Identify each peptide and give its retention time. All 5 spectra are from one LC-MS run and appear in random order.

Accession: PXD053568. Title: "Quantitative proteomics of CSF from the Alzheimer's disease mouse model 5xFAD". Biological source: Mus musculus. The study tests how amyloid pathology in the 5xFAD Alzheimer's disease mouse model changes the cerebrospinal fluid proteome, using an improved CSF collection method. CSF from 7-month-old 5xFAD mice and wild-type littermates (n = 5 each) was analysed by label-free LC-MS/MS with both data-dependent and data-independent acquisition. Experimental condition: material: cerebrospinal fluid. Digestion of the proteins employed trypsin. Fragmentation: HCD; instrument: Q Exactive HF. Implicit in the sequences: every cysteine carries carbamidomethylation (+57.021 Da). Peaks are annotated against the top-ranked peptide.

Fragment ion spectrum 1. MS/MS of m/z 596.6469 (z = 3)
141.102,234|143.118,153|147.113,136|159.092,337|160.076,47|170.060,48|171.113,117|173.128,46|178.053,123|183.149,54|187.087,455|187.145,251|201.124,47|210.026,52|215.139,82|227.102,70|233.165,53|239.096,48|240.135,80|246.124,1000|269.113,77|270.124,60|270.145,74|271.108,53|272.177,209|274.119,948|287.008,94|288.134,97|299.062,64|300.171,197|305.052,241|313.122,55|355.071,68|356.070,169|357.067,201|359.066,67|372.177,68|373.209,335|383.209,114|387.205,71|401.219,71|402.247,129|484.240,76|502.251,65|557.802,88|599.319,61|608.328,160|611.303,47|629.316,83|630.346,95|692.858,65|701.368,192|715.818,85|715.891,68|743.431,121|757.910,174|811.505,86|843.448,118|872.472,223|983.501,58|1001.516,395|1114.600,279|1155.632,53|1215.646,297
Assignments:
* 147.11 = y1 +K
* 373.21 = y3 +PE
* 502.25 = y4 +E
* 630.35 = y5 +K
* 743.43 = y6 +L
* 872.47 = y7 +E
* 1001.52 = y8 +E
* 1114.60 = y9 +I
* 557.80 = y9 2+
* 1215.65 = y10 +T
* 608.33 = y10 2+
* 701.37 = y11 2+ +W
* 757.91 = y12 2+ +L
* 274.12 = b2 +SW
* 387.21 = b3 +L
* 484.24 = y4-H2O
* 983.50 = y8-H2O
* 599.32 = y10-H2O 2+
* 692.86 = y11-NH3 2+
* 246.12 = a2
* 187.15 = internal TI-CO
* 215.14 = internal TI
* 227.10 = internal EP
* 270.12 = internal WT-H2O
* 272.18 = internal WL-CO
* 288.13 = internal WT
* 300.17 = internal WL
* 372.18 = internal IEE
* 383.21 = internal LWT-H2O
* 401.22 = internal LWT
* 159.09 = Imm-W
Interpretation: SWLWTIEELKEPEK
Posterior probability: 0.99
Elution time: 98.5 minutes

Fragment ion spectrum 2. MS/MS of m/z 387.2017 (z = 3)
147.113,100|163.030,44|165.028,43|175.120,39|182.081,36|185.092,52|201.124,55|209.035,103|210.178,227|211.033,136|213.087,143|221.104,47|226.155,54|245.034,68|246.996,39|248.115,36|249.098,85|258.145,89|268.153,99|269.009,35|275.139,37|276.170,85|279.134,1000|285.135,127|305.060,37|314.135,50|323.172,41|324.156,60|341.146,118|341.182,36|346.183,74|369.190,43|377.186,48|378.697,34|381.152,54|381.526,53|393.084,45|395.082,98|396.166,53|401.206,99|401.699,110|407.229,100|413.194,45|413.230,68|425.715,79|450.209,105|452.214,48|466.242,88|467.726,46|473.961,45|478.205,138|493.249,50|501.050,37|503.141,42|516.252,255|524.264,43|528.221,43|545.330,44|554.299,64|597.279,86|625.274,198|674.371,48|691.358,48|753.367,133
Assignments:
* 182.08 = y1 +Y
* 279.13 = y2 +P
* 407.23 = y3 +K
* 554.30 = y4 +F
* 691.36 = y5 +H
* 346.18 = y5 2+
* 467.73 = y7 2+ +DQ
* 516.25 = y8 2+ +P
* 226.16 = b2 +KP
* 341.18 = b3 +D
* 753.37 = b6 +QHF
* 377.19 = b6 2+
* 401.70 = y6-NH3 2+
* 323.17 = b3-H2O
* 324.16 = b3-NH3
* 452.21 = b4-NH3
* 381.53 = precursor-NH3 3+
* 341.15 = internal PDQ
* 381.15 = internal DQH
* 413.19 = internal QHF
* 413.23 = internal HFK
* 478.21 = internal PDQH
* 528.22 = internal DQHF
* 625.27 = internal PDQHF
Interpretation: KPDQHFKPY
Posterior probability: 0.99
Elution time: 22.9 minutes

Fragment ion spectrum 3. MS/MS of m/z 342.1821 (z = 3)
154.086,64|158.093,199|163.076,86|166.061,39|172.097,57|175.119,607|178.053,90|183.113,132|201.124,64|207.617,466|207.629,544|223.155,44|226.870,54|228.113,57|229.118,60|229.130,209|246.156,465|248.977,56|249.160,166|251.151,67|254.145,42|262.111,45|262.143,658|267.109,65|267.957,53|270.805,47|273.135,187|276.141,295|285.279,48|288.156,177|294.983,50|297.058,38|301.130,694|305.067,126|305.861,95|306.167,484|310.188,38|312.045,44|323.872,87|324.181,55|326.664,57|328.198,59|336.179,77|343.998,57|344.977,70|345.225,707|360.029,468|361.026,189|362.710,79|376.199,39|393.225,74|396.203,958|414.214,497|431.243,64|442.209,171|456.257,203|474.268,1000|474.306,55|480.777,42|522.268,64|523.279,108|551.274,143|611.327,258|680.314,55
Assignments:
* 175.12 = y1 +R
* 246.16 = y2 +A
* 345.23 = y3 +V
* 474.27 = y4 +E
* 611.33 = y5 +H
* 306.17 = y5 2+
* 362.71 = y6 2+ +L
* 301.13 = b2 +HY
* 414.21 = b3 +L
* 551.27 = b4 +H
* 276.14 = b4 2+
* 680.31 = b5 +E
* 158.09 = y1-NH3
* 229.13 = y2-NH3
* 328.20 = y3-NH3
* 456.26 = y4-H2O
* 396.20 = b3-H2O
* 273.14 = a2
* 523.28 = a4
* 336.18 = precursor-H2O 3+
* 201.12 = internal EV-CO
* 223.16 = internal LH-CO
* 229.12 = internal EV
* 251.15 = internal LH
* 267.11 = internal HE
Interpretation: HYLHEVAR
Posterior probability: 0.99
Elution time: 16.2 minutes

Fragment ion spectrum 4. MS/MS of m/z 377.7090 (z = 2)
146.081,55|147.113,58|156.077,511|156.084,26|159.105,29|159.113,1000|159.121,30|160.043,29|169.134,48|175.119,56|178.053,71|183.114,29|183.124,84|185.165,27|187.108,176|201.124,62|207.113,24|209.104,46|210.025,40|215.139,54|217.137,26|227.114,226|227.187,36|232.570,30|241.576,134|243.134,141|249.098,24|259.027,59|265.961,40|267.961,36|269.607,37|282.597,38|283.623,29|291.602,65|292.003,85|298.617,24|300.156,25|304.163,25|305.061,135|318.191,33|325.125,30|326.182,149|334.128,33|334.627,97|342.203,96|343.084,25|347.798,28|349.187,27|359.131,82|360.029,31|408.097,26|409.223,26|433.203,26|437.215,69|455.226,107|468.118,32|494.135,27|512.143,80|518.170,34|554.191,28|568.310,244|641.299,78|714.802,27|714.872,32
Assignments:
* 156.08 = y1 +H
* 227.11 = y2 +A
* 326.18 = y3 +V
* 455.23 = y4 +E
* 568.31 = y5 +L
* 187.11 = b2 +SV
* 209.10 = y2-H2O
* 437.22 = y4-H2O
* 159.11 = a2
* 215.14 = internal LE-CO
* 243.13 = internal LE
* 300.16 = internal EVA
* 342.20 = internal VLE
Interpretation: SVLEVAH
Posterior probability: 0.98
Elution time: 36.5 minutes

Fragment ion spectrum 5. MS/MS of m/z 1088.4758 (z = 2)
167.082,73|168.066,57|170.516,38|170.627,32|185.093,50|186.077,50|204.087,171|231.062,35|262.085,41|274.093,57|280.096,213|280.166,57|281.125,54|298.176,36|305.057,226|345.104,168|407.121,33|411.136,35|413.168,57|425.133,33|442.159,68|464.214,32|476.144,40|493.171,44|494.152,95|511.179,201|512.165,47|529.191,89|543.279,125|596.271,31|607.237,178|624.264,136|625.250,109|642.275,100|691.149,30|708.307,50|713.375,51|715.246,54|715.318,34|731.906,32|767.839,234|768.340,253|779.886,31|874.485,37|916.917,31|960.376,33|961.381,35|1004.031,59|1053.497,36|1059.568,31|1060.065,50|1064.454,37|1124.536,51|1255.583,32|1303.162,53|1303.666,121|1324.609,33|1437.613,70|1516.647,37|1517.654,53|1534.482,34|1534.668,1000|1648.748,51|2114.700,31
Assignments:
* 280.10 = y2 +CT
* 411.14 = y3 +M
* 1064.45 = y9
* 1437.61 = y12 +PFE
* 1534.67 = y13 +P
* 767.84 = y13 2+
* 231.06 = b2 +DD
* 345.10 = b3 +N
* 442.16 = b4 +P
* 529.19 = b5 +S
* 642.28 = b6 +L
* 262.09 = y2-H2O
* 1516.65 = y13-H2O
* 1517.65 = y13-NH3
* 425.13 = b4-NH3
* 511.18 = b5-H2O
* 512.17 = b5-NH3
* 624.26 = b6-H2O
* 625.25 = b6-NH3
* 167.08 = internal PS-H2O
* 185.09 = internal PS
* 280.17 = internal PSL-H2O
* 298.18 = internal PSL
* 768.34 = y13 2+ isotope
Interpretation: DDNPSLPPFERPEAEAMCT
Posterior probability: 0.99
Elution time: 80.6 minutes